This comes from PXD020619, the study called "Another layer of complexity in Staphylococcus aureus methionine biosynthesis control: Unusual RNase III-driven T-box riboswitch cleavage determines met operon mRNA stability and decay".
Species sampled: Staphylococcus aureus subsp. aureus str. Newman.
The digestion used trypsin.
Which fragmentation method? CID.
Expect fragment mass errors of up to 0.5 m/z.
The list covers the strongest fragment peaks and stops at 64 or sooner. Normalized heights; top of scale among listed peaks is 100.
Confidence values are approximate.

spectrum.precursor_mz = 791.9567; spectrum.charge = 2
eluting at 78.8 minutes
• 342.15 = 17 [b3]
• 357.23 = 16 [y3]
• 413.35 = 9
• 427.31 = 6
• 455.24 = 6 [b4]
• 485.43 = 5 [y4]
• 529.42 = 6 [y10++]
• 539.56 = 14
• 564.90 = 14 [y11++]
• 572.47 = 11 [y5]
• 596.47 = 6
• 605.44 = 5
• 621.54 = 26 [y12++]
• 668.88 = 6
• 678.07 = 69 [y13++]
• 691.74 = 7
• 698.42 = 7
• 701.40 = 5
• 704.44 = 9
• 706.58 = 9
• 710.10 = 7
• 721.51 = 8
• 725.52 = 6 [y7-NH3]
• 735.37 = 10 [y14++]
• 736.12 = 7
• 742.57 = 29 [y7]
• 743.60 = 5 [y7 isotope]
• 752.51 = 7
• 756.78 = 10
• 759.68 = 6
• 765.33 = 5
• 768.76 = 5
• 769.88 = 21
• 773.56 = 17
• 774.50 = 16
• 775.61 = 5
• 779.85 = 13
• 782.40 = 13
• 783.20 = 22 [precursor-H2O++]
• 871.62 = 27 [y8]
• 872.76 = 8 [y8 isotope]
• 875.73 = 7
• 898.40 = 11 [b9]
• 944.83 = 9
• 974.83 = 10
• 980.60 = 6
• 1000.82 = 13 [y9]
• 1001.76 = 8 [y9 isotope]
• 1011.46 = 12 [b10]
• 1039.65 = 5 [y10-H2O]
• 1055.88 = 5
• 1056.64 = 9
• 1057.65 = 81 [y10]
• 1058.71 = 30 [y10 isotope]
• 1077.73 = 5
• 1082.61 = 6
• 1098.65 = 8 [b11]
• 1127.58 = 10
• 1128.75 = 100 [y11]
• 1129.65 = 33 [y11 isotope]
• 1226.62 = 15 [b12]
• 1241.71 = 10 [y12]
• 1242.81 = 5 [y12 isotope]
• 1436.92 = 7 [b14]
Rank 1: LDLIAGEEGLSKPIK [confident]
Mods: none; Theoretical neutral mass: 1581.8978 Da; Error: +0.7 ppm; Explained intensity: 68%; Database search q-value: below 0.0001; Source protein: HPr kinase/phosphorylase (hprK, A6QF68); Order not shown by the fragments: P13-I14